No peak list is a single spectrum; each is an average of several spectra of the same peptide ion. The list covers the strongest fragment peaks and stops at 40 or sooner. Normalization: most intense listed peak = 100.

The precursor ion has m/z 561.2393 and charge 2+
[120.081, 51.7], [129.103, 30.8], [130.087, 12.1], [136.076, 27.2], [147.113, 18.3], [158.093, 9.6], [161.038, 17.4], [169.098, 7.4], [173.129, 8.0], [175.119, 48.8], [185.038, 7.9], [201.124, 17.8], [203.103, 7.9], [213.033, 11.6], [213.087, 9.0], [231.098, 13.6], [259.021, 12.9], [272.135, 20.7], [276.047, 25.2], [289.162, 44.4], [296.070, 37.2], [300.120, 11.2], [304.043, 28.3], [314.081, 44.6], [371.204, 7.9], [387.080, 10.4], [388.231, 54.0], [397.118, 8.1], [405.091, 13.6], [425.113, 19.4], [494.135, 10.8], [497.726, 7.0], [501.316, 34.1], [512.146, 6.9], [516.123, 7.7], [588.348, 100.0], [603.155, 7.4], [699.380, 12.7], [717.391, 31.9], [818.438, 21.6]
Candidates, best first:
#1 C(+39.99)C(+57.02)TESLVNR, probability 99%
Calculated monoisotopic mass: 1120.4641 Da
Intensity explained: 61%
Bonds covered: 7 of 8
Stretches of unproven order: C1-C2
Peak identities: y5 588.348 | y3 388.231 | y1 175.119 | y2 289.162 | y4 501.316 | y6 717.391 | b2 304.043 | a2 276.047 | y7 818.438 | y2-NH3 272.135 | int. SL 201.124 | int. TE 231.098 | b3 405.091 | y6-H2O 699.380 | b3-H2O 387.080 | y1-NH3 158.093 | int. TE-H2O 213.087 | int. SL-CO 173.129 | int. TE-CO 203.103 | y3-NH3 371.204 | b4-H2O 516.123 | b5-H2O 603.155

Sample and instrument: The sample comes from Escherichia coli. Ion dissociation was performed by HCD.